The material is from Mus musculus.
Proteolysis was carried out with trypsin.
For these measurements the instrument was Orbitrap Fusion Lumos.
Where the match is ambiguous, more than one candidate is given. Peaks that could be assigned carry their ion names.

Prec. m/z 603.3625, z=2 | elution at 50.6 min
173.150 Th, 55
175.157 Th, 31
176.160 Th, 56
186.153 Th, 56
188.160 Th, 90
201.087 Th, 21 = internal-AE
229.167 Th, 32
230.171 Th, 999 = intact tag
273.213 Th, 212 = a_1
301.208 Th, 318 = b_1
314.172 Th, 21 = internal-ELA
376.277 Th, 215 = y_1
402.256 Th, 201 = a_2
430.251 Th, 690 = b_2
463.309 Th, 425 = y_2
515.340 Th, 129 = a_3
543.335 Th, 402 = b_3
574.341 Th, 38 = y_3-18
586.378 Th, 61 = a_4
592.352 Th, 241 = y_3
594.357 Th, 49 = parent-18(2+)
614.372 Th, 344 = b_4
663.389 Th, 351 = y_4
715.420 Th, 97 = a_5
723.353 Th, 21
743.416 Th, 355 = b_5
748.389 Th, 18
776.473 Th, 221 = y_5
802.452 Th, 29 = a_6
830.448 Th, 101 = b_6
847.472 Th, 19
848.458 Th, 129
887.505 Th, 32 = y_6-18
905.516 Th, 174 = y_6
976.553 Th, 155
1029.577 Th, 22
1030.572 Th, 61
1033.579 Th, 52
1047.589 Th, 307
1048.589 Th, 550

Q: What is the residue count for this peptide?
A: It has 7 residues.

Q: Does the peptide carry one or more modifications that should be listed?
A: Yes, it is modified: a TMT 6/10/11-plex tag on the N-terminus and a TMT 6/10/11-plex tag on K7.

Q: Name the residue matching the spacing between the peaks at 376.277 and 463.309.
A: A gap of 87.032 fits serine (S), residue mass 87.032.

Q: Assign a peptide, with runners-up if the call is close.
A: [+229.1629]-AELAESK[+229.1629]
Estimated confidence: 0.98

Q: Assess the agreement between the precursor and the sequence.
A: Referenced to the computed m/z of 603.3607, the error is +2.9 ppm.

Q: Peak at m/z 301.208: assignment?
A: m/z 301.208 is labelled b_1, which refers to the first residue (A), charge 1+.